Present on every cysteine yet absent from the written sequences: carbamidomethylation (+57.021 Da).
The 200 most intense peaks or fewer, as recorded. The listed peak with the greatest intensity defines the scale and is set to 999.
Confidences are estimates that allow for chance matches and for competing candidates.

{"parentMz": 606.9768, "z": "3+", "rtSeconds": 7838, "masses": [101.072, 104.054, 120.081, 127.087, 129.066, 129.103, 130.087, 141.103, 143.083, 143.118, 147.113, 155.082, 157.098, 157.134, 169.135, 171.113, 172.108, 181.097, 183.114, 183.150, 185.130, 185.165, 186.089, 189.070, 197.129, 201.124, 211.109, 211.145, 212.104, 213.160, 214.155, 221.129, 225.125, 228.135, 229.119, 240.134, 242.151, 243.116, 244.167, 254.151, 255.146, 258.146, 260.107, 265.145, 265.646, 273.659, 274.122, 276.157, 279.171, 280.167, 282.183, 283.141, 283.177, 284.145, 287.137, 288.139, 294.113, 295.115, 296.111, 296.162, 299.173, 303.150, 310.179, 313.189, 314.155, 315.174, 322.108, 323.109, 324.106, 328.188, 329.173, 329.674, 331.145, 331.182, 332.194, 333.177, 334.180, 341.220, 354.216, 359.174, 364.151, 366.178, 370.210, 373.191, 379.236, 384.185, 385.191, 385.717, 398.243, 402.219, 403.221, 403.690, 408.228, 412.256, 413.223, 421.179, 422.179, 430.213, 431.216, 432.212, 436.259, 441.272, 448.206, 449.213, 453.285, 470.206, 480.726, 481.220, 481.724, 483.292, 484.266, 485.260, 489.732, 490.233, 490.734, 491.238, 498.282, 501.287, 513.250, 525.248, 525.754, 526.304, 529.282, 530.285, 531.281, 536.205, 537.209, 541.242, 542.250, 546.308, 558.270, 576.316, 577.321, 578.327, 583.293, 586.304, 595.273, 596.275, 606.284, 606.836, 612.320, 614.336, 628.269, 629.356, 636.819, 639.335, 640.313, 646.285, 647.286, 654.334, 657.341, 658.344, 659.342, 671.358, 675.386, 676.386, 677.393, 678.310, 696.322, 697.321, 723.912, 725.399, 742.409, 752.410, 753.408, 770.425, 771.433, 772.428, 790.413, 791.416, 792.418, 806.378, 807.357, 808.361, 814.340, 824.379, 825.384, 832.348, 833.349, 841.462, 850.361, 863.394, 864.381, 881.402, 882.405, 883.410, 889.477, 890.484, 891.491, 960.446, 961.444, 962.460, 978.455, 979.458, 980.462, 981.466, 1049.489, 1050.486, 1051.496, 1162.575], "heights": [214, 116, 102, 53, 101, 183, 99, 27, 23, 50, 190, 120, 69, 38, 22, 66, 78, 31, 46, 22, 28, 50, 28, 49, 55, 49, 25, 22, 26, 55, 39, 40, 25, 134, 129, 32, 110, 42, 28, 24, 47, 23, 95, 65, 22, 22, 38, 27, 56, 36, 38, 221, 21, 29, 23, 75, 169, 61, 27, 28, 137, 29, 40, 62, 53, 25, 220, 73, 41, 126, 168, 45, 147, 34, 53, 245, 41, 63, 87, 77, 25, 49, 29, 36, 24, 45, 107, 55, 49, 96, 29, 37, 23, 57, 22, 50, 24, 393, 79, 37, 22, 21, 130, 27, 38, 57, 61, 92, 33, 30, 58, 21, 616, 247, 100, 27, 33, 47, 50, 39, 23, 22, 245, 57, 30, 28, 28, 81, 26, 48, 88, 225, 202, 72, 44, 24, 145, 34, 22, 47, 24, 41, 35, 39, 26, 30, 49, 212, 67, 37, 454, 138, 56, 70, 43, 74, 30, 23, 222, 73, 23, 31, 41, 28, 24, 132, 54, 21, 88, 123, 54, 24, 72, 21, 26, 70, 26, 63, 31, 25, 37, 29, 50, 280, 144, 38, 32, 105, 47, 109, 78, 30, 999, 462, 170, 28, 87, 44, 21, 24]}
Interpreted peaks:
m/z 147.113: y1
m/z 276.157: y2
m/z 333.177: y3
m/z 448.206: y4
m/z 595.273: y5
m/z 696.322: y6
m/z 824.379: y7
m/z 881.402: y8
m/z 978.455: y9
m/z 489.732: y9(2+)
m/z 1049.489: y10
m/z 525.248: y10(2+)
m/z 1162.575: y11
m/z 157.098: b2
m/z 288.139: b3
m/z 359.174: b4
m/z 430.213: b5
m/z 529.282: b6
m/z 657.341: b7
m/z 770.425: b8
m/z 841.462: b9
m/z 130.087: y1-NH3
m/z 258.146: y2-H2O
m/z 678.310: y6-H2O
m/z 806.378: y7-H2O
m/z 807.357: y7-NH3
m/z 403.690: y7-H2O(2+)
m/z 863.394: y8-H2O
m/z 864.381: y8-NH3
m/z 960.446: y9-H2O
m/z 480.726: y9-H2O(2+)
m/z 481.220: y9-NH3(2+)
m/z 636.819: y12-H2O(2+)
m/z 639.335: b7-H2O
m/z 640.313: b7-NH3
m/z 752.410: b8-H2O
m/z 129.103: a2
m/z 331.182: a4
m/z 402.219: a5
m/z 501.287: a6
m/z 127.087: PG-CO internal
m/z 143.083: AA internal
m/z 143.118: AV-CO internal
m/z 155.082: PG internal
m/z 157.134: LA-CO internal
m/z 171.113: AV internal
m/z 185.130: LA internal
m/z 186.089: GQ internal
m/z 189.070: GM internal
m/z 214.155: QL-CO internal
m/z 228.135: VQ internal
m/z 242.151: QL internal
m/z 260.107: GMA internal
m/z 274.122: MAA internal
m/z 282.183: LAP internal
m/z 283.141: PGQ internal
m/z 287.137: GQT internal
m/z 299.173: AVQ internal
m/z 313.189: QLA internal
m/z 331.145: GMAA internal
m/z 341.220: VQL internal
m/z 364.151: TFD internal
m/z 370.210: AAVQ internal
m/z 373.191: MAAV internal
m/z 412.256: AVQL internal
m/z 646.285: PGQTFD internal
m/z 101.072: imm. Q
m/z 104.054: imm. M
m/z 120.081: imm. F
m/z 284.145: PGQ internal 13C
m/z 334.180: y3 13C
m/z 403.221: a5 13C
m/z 431.216: b5 13C
m/z 449.213: y4 13C
m/z 481.724: y9-NH3(2+) 13C
m/z 490.233: y9(2+) 13C
m/z 490.734: y9(2+) 13C2
m/z 491.238: y9(2+) 13C3
m/z 525.754: y10(2+) 13C
m/z 530.285: b6 13C
m/z 596.275: y5 13C
m/z 647.286: PGQTFD internal 13C
m/z 658.344: b7 13C
m/z 659.342: b7 13C2
m/z 697.321: y6 13C
m/z 753.408: b8-H2O 13C
m/z 771.433: b8 13C
m/z 808.361: y7-NH3 13C
m/z 825.384: y7 13C
m/z 882.405: y8 13C
m/z 883.410: y8 13C2
m/z 961.444: y9-H2O 13C
m/z 979.458: y9 13C
m/z 980.462: y9 13C2
m/z 981.466: y9 13C3
m/z 1050.486: y10 13C
m/z 1051.496: y10 13C2
ID: VGMAAVQLAPGQTFDGEK
P(correct): 0.99
Runners-up: none found
PTMs: none; Calculated monoisotopic mass: 1817.8982 Da; Precursor error: +5.7 ppm; Backbone bonds with an ion: 16 of 17; Protein: Long-chain fatty acid transport protein 5 (SLC27A5, Q9Y2P5); Measured neutral mass: 1817.909 Da; Order not shown by the fragments: V1-G2

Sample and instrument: The analysed material came from Homo sapiens. Experimental condition: method: Q Exactive, LC-MS/MS. Protein digestion was performed with trypsin. The technique used to fragment the peptides was HCD.